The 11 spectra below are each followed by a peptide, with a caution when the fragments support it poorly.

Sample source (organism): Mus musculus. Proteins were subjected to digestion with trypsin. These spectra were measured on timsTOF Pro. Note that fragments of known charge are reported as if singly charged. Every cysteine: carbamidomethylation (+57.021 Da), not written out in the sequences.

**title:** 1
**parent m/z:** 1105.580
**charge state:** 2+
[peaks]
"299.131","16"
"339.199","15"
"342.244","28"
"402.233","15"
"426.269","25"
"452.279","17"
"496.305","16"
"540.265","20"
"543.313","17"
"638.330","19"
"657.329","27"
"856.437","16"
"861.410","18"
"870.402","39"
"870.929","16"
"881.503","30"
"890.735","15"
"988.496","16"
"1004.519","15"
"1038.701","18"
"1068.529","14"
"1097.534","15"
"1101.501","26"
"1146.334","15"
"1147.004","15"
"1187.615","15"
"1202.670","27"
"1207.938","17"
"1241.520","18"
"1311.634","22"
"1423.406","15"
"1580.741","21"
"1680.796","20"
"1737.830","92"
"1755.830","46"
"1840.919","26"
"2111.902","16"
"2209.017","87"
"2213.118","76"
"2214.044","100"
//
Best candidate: LQIAACSNQDPLQGTTGLIPL, medium
Neutral mass: 2209.145 Da
Peak identities: 342.24 y3 | 426.27 b4 | 657.33 b6 | 1101.50 b10 | 1311.63 b12 | 1755.83 b17 | 881.50 y9-H2O | 1580.74 b15-NH3 | 1680.80 b16-H2O | 1737.83 b17-H2O

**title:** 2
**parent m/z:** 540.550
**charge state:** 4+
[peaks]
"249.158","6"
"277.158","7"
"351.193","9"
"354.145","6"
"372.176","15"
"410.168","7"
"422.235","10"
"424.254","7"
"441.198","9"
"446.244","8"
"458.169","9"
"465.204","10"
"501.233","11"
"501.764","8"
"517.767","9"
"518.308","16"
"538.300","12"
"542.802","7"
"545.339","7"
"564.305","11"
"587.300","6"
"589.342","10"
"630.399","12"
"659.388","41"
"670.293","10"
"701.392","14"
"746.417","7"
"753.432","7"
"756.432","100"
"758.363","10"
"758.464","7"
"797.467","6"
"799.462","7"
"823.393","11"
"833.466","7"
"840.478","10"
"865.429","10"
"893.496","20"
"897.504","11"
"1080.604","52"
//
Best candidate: QLKPSFLAFPHHPLGISNR, fairly high
Molecular formula: C101H155N29O24
Matched intensity: 38%
Bond coverage: 5 of 18
Neutral mass: 2158.171 Da
Peptide ends: one end was not made by the enzyme
Order not fixed by the main ion series: Q1-F6, L7-F9, P10-H11, L14-R19
Peak identities: 659.39 y6 | 756.43 y7 | 893.50 y8 | 564.31 y10^2 | 701.39 b6 | 797.47 b7-NH3 | 372.18 int. PHH

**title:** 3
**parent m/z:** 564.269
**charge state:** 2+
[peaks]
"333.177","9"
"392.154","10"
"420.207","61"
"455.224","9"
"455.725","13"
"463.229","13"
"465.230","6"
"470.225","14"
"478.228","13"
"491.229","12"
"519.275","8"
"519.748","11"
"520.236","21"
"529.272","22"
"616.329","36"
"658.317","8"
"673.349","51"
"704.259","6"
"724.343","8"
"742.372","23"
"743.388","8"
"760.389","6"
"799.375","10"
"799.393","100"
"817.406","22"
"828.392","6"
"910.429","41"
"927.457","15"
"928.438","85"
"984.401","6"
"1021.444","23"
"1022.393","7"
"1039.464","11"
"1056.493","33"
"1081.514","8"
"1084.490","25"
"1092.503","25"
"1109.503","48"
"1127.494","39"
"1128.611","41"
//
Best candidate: no peptide assigned
Neutral mass: 1126.523 Da

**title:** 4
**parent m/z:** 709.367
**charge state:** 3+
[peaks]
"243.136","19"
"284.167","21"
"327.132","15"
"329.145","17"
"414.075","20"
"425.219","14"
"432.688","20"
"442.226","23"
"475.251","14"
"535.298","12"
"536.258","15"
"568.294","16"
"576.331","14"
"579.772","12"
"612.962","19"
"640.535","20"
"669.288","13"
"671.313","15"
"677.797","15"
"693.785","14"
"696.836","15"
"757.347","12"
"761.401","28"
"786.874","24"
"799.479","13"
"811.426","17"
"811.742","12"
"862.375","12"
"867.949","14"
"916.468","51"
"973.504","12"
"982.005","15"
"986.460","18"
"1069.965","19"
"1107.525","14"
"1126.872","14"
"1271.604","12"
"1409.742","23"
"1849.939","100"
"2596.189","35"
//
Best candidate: YLN[Deamidated]NVIESHTDFIFATIK, very low
Neutral mass: 2125.079 Da
Peak identities: 761.40 y13^2 | 867.95 y15^2 | 1849.94 y16 | 982.01 y17^2 | 536.26 b9^2 | 916.47 y16-H2O^2 | 973.50 y17-NH3^2 | 329.15 int. N[Deamidated]NV | 442.23 int. LN[Deamidated]NV

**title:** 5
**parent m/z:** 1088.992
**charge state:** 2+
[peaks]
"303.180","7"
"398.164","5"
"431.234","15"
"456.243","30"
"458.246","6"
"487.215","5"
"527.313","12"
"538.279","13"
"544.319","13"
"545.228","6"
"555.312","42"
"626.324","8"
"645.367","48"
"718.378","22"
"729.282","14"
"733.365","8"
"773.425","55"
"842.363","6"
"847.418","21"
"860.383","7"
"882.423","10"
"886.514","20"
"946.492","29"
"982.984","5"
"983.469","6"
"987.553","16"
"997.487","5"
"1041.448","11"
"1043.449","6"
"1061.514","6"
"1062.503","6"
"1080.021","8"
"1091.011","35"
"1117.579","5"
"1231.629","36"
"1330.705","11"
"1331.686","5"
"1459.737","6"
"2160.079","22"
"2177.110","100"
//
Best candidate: [Delta:H(2)C(2)]-EGANFDSIYICPSTFACAK, low
Neutral mass: 2175.969 Da
Peak identities: 1041.45 y9 | 398.16 b4 | 545.23 b5 | 860.38 b8 | 729.28 b7-H2O | 842.36 b8-H2O

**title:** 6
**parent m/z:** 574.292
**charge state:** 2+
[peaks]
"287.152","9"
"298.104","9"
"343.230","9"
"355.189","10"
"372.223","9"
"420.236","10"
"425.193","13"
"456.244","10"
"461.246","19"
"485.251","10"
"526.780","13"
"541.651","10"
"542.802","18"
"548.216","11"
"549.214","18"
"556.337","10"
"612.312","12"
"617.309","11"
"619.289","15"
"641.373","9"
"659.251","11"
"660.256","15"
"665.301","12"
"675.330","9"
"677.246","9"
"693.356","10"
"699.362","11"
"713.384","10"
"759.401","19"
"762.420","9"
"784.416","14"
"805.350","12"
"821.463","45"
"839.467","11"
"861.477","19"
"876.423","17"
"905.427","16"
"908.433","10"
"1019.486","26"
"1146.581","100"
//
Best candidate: KEMWTEVPK, low
Neutral mass: 1146.569 Da
Peak identities: 343.23 y3 | 759.40 y6 | 1019.49 y8 | 805.35 b6

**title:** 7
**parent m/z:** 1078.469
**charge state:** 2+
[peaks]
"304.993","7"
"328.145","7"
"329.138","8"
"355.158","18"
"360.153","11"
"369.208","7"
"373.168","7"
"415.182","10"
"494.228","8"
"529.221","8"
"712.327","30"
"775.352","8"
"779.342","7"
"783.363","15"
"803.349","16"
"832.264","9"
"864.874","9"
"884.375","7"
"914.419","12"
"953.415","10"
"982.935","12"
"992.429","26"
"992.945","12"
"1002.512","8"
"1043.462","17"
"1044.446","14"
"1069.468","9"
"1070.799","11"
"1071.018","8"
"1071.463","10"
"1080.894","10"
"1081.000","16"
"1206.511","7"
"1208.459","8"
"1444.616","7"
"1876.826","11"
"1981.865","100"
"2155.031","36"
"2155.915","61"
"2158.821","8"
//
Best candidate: SSPSTSGQAFYEMASFSESR, fairly high
Molecular formula: C91H134N24O35S
Matched intensity: 48%
Bond coverage: 7 of 19
Neutral mass: 2154.923 Da
Peptide ends: one end was not made by the enzyme
Order not fixed by the main ion series: P3-A9, S15-R20
Peak identities: 712.33 y6 | 783.36 y7 | 914.42 y8 | 1043.46 y9 | 1206.51 y10 | 1981.87 y18 | 803.35 b9 | 1444.62 b14 | 982.94 y18-NH3^2 | 529.22 b6-H2O | 1069.47 precursor-H2O^2 | 2155.92 precursor

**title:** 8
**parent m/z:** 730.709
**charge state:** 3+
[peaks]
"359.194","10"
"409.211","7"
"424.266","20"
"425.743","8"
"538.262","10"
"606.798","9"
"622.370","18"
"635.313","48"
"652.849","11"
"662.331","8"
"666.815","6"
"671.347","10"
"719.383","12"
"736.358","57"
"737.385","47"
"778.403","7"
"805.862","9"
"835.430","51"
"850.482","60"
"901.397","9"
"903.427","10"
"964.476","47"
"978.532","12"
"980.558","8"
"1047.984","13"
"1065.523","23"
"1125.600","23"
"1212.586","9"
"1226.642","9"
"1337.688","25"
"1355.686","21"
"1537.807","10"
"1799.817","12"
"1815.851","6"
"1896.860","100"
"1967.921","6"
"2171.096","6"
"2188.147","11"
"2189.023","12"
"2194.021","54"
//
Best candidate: RVPAPTN[Deamidated]LQFTEVTPESFR, high
Molecular formula: C98H152N26O31
Matched intensity: 64%
Bond coverage: 11 of 18
Neutral mass: 2189.105 Da
Order not fixed by the main ion series: R1-A4, P5-T6, E16-R19
Peak identities: 538.26 y4 | 635.31 y5 | 736.36 y6 | 835.43 y7 | 964.48 y8 | 1065.52 y9 | 1212.59 y10 | 606.80 y10^2 | 424.27 b4 | 622.37 b6 | 737.39 b7 | 850.48 b8 | 425.74 b8^2 | 978.53 b9 | 1125.60 b10 | 1226.64 b11 | 1355.69 b12 | 778.40 b14^2 | 409.21 y7-H2O^2 | 719.38 b7-H2O | 1337.69 b12-H2O | 1537.81 b14-H2O

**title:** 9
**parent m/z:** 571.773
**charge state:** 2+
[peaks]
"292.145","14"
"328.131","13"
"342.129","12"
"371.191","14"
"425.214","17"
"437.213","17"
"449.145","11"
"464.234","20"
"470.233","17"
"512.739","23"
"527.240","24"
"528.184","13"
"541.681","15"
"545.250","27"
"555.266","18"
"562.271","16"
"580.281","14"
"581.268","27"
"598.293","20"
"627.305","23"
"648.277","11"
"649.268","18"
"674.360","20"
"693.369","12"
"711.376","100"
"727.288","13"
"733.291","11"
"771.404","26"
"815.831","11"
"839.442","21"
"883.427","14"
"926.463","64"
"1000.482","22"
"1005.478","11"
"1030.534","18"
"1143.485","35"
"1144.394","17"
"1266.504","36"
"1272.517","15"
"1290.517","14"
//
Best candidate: TDLSQQSHQV, low
Neutral mass: 1141.531 Da
Peak identities: 470.23 y4 | 598.29 y5 | 926.46 y8 | 545.25 b5 | 580.28 y5-H2O | 581.27 y5-NH3 | 512.74 y9-NH3^2 | 527.24 b5-H2O

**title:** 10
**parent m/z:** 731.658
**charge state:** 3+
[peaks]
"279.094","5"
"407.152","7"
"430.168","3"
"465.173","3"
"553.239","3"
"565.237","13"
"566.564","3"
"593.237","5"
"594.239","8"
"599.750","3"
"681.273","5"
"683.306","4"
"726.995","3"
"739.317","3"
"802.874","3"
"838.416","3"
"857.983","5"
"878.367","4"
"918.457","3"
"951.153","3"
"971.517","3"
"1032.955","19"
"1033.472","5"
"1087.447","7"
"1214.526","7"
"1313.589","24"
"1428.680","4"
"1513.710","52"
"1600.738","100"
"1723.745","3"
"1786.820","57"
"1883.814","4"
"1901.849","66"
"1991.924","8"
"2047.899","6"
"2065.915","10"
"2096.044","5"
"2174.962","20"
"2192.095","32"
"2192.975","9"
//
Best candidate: GAYDWSSIVQHACELEGDR, fairly high
Molecular formula: C93H137N27O33S
Matched intensity: 70%
Bond coverage: 8 of 18
Neutral mass: 2191.952 Da
Peptide ends: one end was not made by the enzyme
Order not fixed by the main ion series: G1-A2, S7-I8, Q10-A12, C13-R19
Peak identities: 878.37 y7 | 1214.53 y10 | 1313.59 y11 | 1513.71 y13 | 1600.74 y14 | 1786.82 y15 | 1901.85 y16 | 1032.96 y17^2 | 407.15 b4 | 593.24 b5 | 1883.81 y16-H2O | 2047.90 y17-NH3 | 565.24 a5 | 2192.98 precursor

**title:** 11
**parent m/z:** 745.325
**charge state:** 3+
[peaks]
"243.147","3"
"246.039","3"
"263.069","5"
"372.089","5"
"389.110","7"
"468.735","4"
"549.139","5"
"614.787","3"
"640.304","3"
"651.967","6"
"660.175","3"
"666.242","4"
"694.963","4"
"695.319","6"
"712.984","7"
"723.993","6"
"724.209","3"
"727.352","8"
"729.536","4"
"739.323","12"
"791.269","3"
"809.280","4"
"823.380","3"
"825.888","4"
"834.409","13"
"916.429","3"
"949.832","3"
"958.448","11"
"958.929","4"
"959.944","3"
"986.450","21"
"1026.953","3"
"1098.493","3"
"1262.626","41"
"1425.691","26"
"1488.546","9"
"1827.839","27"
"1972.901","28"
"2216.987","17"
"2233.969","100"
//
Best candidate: DM[Oxidation]GSCEIYPQTIQHNPN[Deamidated]GR, medium or DM[Oxidation]GSCEIYPQTIQHN[Deamidated]PNGR, very low
Neutral mass: 2232.953 Da
Peak identities for the first candidate: 695.32 y6 | 823.38 y7 | 468.74 y8^2 | 1262.63 y11 | 1425.69 y12 | 834.41 y14^2 | 1827.84 y15 | 986.45 y17^2 | 263.07 b2 | 809.28 b7 | 825.89 y14-NH3^2 | 389.11 b4-H2O | 549.14 b5-H2O | 791.27 b7-H2O | 723.99 precursor-CH4SO^3 | 739.32 precursor-H2O^3 | 2233.97 precursor